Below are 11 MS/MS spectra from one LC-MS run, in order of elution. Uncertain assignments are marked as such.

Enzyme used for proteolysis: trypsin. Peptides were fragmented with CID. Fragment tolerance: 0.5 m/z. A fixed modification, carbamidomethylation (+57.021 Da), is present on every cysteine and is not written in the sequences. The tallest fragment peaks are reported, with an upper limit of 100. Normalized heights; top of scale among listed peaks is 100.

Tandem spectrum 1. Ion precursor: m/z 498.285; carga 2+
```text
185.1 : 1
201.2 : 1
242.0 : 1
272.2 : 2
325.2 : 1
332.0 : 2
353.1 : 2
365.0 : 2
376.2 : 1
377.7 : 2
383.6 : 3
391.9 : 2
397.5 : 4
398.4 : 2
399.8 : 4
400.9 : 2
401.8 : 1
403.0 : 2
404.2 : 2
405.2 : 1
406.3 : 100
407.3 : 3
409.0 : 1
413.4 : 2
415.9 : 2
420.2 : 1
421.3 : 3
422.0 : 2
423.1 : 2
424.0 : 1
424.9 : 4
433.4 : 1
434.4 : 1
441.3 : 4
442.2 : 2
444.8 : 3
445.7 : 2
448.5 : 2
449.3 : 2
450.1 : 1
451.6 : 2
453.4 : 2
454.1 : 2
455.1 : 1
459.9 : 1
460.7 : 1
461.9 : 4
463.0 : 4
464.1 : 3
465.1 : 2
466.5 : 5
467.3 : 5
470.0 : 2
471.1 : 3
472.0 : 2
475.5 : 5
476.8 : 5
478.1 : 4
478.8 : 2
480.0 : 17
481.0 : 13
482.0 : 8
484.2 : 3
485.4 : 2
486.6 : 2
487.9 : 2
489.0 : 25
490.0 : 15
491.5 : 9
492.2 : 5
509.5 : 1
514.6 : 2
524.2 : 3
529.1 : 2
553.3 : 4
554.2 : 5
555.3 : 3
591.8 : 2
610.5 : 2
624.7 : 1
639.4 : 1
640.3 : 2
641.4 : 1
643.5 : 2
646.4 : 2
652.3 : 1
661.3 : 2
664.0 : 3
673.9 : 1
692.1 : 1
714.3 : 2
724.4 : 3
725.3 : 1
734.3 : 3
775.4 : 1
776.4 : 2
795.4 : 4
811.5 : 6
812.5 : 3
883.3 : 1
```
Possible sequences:
1) IAPANSPLGR (0.85)
Modified residues: none; Backbone bonds with an ion: 4 of 9
Matched peaks:
* 353.1 = b4
* 406.3 = y8 2+
* 467.3 = b5
* 489.0 = parent-H2O 2+
* 554.2 = b6
* 811.5 = y8
* 812.5 = y8 M+1

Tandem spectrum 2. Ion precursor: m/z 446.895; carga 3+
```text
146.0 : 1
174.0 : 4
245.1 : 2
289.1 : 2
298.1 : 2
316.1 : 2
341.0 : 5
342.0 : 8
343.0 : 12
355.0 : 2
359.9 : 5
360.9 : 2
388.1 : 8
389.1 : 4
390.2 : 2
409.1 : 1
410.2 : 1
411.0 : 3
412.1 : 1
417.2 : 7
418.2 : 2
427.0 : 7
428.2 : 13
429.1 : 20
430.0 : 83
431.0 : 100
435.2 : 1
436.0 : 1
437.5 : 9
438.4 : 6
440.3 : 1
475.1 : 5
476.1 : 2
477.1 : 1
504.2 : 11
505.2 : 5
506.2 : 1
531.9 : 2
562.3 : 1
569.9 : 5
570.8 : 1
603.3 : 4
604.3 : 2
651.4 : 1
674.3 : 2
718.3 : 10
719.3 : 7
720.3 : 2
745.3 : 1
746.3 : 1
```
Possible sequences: no reliable match

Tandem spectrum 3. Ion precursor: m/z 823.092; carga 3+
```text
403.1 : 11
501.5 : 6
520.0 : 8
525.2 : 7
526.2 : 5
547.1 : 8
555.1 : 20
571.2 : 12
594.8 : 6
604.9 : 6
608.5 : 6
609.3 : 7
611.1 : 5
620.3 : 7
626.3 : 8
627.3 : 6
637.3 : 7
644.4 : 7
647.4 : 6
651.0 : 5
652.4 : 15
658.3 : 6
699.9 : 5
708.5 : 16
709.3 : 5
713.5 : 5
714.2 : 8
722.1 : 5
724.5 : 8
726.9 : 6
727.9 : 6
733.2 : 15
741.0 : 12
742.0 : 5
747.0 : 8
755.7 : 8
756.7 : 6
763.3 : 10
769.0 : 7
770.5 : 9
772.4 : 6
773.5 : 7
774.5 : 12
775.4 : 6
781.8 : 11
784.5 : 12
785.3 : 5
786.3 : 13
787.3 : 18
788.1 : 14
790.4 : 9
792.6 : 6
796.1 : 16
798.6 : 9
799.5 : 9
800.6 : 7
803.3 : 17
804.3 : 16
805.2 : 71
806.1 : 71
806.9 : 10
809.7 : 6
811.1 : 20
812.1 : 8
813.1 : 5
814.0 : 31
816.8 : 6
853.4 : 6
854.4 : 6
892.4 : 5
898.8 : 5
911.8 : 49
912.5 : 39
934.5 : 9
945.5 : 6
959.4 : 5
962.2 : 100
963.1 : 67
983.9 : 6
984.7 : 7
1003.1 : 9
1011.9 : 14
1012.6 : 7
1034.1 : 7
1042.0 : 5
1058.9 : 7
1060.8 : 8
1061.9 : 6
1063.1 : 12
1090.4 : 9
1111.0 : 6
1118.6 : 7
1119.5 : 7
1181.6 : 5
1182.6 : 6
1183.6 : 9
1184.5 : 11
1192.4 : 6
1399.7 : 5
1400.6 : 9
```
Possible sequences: no peptide assigned

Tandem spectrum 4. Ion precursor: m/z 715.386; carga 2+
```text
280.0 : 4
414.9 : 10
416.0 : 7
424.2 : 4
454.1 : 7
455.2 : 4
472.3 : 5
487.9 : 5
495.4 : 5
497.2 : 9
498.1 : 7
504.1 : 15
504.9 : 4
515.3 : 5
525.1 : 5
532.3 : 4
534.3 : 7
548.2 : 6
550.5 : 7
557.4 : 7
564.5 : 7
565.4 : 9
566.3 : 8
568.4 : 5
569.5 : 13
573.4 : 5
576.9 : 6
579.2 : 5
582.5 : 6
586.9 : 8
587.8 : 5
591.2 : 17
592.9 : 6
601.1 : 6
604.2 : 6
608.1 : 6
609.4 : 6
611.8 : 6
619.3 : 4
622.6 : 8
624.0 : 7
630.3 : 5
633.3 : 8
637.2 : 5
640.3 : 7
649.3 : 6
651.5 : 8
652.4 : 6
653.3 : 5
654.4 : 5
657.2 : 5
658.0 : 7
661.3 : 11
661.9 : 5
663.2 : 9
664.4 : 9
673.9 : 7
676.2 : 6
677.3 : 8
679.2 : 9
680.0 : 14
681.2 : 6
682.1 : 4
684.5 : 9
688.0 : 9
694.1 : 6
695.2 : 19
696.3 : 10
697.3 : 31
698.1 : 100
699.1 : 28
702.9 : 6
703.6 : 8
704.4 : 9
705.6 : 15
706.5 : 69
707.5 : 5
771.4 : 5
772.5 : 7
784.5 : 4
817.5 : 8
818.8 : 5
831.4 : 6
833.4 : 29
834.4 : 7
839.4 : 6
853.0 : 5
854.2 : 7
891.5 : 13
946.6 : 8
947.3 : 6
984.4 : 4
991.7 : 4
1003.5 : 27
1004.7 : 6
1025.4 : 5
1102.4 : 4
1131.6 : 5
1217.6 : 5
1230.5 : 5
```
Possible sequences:
1) GLGAQGIELSETVR (0.90)
Modified residues: none; Backbone bonds with an ion: 7 of 13
Matched peaks:
* 504.1 = y4
* 504.9 = y4 M+1
* 591.2 = y5
* 704.4 = y6
* 706.5 = parent-H2O 2+
* 833.4 = y7
* 834.4 = y7 M+1
* 839.4 = b9
* 946.6 = y8
* 1003.5 = y9
* 1131.6 = y10

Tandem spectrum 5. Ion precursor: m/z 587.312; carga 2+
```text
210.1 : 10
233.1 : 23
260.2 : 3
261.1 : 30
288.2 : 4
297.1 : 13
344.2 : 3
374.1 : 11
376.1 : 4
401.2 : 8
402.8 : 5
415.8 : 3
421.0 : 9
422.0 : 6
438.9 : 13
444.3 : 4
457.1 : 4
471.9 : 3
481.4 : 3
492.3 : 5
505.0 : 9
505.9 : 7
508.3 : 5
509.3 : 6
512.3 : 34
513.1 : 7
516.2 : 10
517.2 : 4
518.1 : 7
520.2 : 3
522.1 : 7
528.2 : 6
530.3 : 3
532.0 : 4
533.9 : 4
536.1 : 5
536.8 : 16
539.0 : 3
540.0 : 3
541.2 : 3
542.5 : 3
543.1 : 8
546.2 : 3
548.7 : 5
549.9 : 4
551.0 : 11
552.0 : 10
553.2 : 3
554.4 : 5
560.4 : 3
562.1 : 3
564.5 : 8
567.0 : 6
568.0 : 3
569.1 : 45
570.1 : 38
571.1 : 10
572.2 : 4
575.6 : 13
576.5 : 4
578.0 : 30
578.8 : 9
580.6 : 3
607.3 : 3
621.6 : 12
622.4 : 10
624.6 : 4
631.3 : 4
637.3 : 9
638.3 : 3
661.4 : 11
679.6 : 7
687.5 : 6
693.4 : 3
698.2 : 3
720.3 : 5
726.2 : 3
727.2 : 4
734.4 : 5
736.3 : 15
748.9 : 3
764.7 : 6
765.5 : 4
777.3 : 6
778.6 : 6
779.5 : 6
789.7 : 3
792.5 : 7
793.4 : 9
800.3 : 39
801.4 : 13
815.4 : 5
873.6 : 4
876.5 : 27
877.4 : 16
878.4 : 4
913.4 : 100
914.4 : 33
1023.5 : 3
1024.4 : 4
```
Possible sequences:
1) LFLYDFDLK (0.75)
Matched peaks:
* 233.1 = a2
* 260.2 = y2
* 261.1 = b2
* 374.1 = b3
* 578.0 = parent-H2O 2+
* 637.3 = y5
* 638.3 = y5 M+1
* 800.3 = y6
* 801.4 = y6 M+1
* 913.4 = y7

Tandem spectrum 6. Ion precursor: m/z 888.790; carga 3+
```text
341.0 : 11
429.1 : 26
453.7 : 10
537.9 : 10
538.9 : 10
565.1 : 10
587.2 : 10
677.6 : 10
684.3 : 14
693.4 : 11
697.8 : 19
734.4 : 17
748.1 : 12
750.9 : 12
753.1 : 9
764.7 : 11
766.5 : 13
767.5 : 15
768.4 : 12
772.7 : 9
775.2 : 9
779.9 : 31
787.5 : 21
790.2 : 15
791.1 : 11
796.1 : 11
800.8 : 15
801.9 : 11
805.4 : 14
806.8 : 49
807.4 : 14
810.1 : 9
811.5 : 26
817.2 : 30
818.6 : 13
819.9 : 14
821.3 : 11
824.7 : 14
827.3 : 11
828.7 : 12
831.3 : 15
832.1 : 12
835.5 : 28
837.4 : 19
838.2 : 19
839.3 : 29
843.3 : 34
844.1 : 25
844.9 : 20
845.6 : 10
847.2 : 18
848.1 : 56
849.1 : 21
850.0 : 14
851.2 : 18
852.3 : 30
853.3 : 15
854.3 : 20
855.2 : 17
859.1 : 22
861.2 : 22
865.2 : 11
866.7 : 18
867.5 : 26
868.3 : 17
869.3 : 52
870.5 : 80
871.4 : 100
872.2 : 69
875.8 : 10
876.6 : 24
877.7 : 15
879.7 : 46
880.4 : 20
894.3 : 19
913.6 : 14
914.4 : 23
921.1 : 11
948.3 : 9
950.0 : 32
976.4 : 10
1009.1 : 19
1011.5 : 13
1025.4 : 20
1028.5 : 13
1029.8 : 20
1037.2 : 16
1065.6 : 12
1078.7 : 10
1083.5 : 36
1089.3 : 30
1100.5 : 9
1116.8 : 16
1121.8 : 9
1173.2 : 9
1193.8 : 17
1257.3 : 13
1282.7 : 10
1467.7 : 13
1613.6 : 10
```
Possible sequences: unidentified

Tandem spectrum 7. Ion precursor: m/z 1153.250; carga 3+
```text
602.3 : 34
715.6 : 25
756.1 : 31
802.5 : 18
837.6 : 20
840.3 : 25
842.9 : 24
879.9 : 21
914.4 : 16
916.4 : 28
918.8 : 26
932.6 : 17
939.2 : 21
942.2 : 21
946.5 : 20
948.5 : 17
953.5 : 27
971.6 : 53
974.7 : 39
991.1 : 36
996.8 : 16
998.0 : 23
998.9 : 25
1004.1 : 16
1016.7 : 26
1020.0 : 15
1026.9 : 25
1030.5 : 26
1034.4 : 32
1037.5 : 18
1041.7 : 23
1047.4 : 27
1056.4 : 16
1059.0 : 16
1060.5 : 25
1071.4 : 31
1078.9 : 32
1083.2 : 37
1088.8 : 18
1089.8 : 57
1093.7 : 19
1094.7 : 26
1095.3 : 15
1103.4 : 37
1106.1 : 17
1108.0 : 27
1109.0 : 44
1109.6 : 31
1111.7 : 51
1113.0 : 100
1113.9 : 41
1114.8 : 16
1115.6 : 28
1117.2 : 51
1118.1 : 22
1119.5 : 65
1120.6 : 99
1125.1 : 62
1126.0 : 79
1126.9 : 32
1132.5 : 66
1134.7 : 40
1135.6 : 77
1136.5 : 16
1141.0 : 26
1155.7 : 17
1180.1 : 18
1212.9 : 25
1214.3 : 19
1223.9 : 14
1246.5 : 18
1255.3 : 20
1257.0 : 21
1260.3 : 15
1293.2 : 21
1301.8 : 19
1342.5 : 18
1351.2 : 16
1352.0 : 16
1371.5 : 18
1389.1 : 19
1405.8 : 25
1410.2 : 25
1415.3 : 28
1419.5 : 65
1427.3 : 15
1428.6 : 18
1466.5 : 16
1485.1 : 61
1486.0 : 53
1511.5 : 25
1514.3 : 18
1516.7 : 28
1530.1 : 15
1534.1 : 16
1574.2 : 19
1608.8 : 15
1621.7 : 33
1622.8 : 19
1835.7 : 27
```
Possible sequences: no confident match

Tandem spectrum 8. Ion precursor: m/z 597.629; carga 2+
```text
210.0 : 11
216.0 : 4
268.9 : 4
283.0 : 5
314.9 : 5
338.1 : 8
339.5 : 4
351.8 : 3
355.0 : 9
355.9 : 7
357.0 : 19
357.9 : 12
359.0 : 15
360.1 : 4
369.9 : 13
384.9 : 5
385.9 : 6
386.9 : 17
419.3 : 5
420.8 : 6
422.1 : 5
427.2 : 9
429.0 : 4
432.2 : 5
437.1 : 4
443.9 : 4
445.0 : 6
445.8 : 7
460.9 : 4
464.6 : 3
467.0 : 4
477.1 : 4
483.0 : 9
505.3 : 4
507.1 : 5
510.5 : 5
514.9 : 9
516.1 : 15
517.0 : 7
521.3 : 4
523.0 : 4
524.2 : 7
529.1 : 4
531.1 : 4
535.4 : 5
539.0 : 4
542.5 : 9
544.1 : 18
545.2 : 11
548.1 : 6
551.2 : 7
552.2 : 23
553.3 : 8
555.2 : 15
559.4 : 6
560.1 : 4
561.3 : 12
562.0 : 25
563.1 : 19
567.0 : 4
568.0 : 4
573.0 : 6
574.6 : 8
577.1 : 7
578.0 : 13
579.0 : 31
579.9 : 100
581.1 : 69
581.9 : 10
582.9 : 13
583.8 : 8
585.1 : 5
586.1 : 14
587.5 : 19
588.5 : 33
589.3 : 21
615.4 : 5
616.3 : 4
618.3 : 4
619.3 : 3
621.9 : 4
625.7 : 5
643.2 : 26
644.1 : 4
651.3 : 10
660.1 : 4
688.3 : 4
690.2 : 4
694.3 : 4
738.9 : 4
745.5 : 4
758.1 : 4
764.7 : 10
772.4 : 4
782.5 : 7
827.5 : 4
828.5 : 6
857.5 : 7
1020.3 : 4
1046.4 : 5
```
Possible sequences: no peptide assigned

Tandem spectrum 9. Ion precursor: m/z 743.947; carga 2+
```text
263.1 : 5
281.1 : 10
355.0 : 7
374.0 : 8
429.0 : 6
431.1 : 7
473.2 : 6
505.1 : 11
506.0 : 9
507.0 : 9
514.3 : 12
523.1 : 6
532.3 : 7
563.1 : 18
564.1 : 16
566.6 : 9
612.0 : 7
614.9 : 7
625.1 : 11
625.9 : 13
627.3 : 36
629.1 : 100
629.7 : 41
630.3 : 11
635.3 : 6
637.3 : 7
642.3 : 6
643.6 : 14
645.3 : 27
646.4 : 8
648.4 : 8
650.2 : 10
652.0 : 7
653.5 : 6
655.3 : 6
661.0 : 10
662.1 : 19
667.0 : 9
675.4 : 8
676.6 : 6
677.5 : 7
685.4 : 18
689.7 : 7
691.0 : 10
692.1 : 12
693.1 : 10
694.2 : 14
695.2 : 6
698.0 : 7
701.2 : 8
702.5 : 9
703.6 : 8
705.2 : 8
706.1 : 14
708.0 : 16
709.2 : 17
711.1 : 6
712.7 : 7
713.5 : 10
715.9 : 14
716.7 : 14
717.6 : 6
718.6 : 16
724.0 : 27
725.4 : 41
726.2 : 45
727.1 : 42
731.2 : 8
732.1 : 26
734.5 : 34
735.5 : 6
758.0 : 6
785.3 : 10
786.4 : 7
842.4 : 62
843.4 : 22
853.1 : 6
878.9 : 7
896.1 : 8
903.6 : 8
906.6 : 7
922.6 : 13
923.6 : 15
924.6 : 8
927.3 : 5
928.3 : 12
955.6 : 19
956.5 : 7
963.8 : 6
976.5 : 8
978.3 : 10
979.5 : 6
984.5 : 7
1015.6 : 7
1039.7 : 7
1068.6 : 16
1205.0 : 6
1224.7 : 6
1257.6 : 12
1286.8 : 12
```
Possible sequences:
1) TVAFLLPAIEVVSK (0.40)
Matched peaks:
* 514.3 = b5-H2O
* 532.3 = b5
* 627.3 = b6-H2O
* 645.3 = b6
* 646.4 = b6 M+1
* 734.5 = parent-H2O 2+
* 842.4 = y8
* 843.4 = y8 M+1
* 955.6 = y9
* 956.5 = y9 M+1
* 1068.6 = y10
* 1286.8 = y12

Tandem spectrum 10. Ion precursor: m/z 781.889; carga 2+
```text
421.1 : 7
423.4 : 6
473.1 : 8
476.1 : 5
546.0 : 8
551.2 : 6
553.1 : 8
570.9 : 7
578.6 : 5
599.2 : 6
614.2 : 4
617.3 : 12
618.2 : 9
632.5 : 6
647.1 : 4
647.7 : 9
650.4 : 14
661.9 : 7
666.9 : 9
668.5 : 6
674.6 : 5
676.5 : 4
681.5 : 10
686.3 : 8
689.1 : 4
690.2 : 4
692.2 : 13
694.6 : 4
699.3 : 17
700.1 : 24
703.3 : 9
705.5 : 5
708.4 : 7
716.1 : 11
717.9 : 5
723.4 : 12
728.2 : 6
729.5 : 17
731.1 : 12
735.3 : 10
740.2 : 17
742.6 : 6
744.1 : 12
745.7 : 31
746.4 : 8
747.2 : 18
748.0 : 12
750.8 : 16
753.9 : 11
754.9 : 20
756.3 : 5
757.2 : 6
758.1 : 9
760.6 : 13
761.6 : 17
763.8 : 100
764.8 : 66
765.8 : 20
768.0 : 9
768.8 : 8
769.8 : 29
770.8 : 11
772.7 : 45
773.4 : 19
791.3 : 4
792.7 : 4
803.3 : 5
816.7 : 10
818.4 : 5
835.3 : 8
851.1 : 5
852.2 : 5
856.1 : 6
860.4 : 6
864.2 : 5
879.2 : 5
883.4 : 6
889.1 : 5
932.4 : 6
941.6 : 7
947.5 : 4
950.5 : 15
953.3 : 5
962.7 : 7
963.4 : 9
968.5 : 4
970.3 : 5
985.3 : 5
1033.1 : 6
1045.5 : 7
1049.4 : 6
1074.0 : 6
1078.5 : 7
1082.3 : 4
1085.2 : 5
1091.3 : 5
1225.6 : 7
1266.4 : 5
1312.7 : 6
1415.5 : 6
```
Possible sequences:
1) YSSFDFLTEIVNK (0.85)
Modified residues: none; Backbone bonds with an ion: 7 of 12
Matched peaks:
* 473.1 = y4
* 686.3 = y6-NH3
* 703.3 = y6
* 747.2 = b6
* 772.7 = parent-H2O 2+
* 816.7 = y7
* 860.4 = b7
* 963.4 = y8
* 1078.5 = y9
* 1225.6 = y10
* 1312.7 = y11

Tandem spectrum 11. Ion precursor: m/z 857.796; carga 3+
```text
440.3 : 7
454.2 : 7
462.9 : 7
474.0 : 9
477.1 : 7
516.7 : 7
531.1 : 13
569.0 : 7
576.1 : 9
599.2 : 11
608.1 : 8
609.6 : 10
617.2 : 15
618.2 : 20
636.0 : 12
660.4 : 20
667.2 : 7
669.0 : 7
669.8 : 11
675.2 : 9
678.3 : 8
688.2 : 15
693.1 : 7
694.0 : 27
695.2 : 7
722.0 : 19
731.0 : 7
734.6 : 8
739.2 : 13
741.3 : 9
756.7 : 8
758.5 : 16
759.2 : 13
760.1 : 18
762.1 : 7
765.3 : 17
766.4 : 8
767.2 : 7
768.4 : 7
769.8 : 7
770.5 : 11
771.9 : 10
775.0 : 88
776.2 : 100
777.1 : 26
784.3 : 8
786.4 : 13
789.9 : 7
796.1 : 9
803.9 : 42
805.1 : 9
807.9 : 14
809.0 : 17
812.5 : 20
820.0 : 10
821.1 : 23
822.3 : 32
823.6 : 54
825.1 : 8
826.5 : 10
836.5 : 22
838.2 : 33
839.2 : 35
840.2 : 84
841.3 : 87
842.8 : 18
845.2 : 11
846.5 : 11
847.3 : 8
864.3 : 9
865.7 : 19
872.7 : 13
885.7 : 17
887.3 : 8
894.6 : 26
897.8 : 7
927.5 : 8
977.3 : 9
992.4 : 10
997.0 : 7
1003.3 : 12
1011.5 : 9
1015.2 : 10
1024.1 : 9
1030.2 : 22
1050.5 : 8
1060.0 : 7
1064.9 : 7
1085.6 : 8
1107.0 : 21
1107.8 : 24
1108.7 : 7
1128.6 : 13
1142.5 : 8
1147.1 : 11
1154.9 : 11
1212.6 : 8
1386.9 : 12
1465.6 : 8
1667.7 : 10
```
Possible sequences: unidentified